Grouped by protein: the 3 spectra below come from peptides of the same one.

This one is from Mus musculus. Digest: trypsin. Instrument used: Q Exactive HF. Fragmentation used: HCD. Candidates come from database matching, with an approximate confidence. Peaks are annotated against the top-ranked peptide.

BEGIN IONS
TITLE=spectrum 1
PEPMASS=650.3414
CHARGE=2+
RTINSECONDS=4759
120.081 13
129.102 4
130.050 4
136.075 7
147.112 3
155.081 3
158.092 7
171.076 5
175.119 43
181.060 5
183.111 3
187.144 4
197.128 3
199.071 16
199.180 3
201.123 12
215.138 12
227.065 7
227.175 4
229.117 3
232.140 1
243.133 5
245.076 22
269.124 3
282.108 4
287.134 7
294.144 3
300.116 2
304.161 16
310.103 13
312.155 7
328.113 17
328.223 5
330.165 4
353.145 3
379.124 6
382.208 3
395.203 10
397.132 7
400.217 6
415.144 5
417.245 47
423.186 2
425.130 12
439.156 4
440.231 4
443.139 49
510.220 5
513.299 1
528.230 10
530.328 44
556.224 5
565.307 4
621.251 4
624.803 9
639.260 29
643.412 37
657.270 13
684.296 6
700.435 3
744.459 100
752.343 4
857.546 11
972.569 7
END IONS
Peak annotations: 158.09 (y1-17), 171.08 (a2), 175.12 (y1), 181.06 (b2-18), 187.14 (internal IT-28), 197.13 (internal IT-18), 199.07 (b2), 199.18 (internal LI-28), 201.12 (internal DI-28), 215.14 (internal IT), 227.07 (internal ED-18), 227.18 (internal LI), 229.12 (internal DI), 243.13 (internal LE), 245.08 (internal ED), 287.13 (y2-17), 300.12 (a3), 304.16 (y2), 310.10 (b3-18), 312.16 (internal DIT-18), 328.11 (b3), 328.22 (internal ITL), 330.17 (internal DIT), 400.22 (y3-17), 415.14 (a4), 417.25 (y3), 425.13 (b4-18), 443.14 (b4), 513.30 (y4-17), 528.23 (a5), 530.33 (y4), 556.22 (b5), 639.26 (b6-18), 643.41 (y5), 657.27 (b6), 744.46 (y6), 752.34 (b7-18), 857.55 (y7), 972.57 (y8)
Sequence: [Gln->pyro-Glu]-QSEDITLILER, 99%

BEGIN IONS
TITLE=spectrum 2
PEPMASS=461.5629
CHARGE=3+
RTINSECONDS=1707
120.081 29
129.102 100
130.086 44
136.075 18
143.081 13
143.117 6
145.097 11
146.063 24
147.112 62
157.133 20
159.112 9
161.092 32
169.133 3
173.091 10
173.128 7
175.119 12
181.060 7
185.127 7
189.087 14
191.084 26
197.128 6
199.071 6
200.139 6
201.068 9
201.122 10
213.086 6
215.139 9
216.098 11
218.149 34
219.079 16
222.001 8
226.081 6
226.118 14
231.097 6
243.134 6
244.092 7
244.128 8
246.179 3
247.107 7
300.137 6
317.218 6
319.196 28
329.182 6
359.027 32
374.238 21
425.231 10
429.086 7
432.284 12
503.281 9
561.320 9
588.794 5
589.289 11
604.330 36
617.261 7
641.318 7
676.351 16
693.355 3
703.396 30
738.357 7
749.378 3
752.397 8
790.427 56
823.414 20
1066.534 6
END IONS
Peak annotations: 120.08 (Imm-F), 129.10 (y1-18), 130.09 (y1-17), 147.11 (y1), 161.09 (a2), 189.09 (b2), 200.14 (y2-18), 201.12 (y2-17), 218.15 (y2), 319.20 (y3), 432.28 (y4), 561.32 (y5), 588.79 (y10-18^2), 589.29 (y10-17^2), 641.32 (y11^2), 676.35 (y6), 823.41 (y7), 1066.53 (y9)
Sequence: TSQDKFDEITAK, 99%

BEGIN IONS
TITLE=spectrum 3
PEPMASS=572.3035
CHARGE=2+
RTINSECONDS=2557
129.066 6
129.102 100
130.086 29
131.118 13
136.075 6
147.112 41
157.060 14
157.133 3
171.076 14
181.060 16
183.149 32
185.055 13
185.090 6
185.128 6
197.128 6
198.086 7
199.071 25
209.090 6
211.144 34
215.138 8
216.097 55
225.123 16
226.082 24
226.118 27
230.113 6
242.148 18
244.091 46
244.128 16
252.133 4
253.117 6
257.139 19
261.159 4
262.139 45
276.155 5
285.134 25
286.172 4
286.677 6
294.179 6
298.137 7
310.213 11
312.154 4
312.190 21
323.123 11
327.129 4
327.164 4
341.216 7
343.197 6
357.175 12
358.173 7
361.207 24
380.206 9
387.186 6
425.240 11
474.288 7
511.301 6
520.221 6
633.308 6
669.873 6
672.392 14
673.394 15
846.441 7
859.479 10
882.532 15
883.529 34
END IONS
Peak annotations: 129.10 (y1-18), 130.09 (y1-17), 147.11 (y1), 257.14 (a2), 276.16 (y2), 285.13 (b2), 361.21 (b6-18^2), 380.21 (b3-18), 387.19 (y3-18), 511.30 (b4), 520.22 (y4), 633.31 (y5), 859.48 (y7)
Sequence: HFIIIDEEK, 99%
Likely co-fragmented peptide: NELQTDKPITPLVDK, charge 3, m/z 570.98; its peaks: 244.09 (b2), 262.14 (y2), 357.18 (b3), 474.29 (y4), 672.39 (y6), 882.53 (y8)

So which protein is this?
Dynein regulatory complex protein 1 (Drc1, Q3USS3).

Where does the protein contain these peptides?
TSQDKFDEITAK (129-140), QSEDITLILER (196-206), HFIIIDEEK (389-397).

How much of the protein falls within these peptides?
In residues: 32 of 753, or 4%.